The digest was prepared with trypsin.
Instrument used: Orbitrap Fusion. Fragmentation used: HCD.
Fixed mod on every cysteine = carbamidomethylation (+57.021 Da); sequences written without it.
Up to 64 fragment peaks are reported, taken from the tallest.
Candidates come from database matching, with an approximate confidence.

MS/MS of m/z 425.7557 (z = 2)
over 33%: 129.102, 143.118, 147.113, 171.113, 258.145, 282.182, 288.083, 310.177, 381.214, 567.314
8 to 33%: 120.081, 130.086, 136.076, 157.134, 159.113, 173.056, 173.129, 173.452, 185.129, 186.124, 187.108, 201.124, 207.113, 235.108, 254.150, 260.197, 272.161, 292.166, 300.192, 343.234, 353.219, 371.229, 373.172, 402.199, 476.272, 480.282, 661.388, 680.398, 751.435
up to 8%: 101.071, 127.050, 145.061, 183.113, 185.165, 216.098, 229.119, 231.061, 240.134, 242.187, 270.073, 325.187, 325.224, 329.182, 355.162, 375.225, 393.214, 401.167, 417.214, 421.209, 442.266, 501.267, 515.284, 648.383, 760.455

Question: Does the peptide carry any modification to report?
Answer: No, none.

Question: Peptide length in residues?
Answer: 8 amino acid residues.

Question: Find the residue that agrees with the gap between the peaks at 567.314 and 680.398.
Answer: The gap equals 113.084 and corresponds to leucine or isoleucine (L/I), which has a residue mass of 113.084.

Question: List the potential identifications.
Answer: VALSVAYK
Chance of being right: 0.99
Not ruled out: -

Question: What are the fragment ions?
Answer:
147.113	y1
310.177	y2
381.214	y3
480.282	y4
567.314	y5
680.398	y6
751.435	y7
171.113	b2
371.229	b4
129.102	y1-H2O
130.086	y1-NH3
292.166	y2-H2O
353.219	b4-H2O
143.118	a2
343.234	a4
157.134	AL-CO internal
159.113	SV-CO internal
173.129	LS-CO internal
183.113	LS-H2O internal
185.129	AL internal
187.108	SV internal
201.124	LS internal
207.113	AY-CO internal
235.108	AY internal
240.134	SVA-H2O internal
254.150	ALS-H2O internal
258.145	SVA internal
272.161	ALS internal
282.182	LSV-H2O internal
300.192	LSV internal
421.209	SVAY internal
136.076	imm(Y)

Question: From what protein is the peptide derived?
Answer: Small ribosomal subunit protein bS20 (rpsT, Q8RHW1), residues 49 to 56.

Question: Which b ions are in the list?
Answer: b2 and b4.

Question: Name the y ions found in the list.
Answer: y1, y2, y3, y4, y5, y6 and y7.

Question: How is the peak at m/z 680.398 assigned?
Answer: Ion: y6. m/z: 680.398. Corresponds to the last 6 residues (LSVAYK), charge 1+.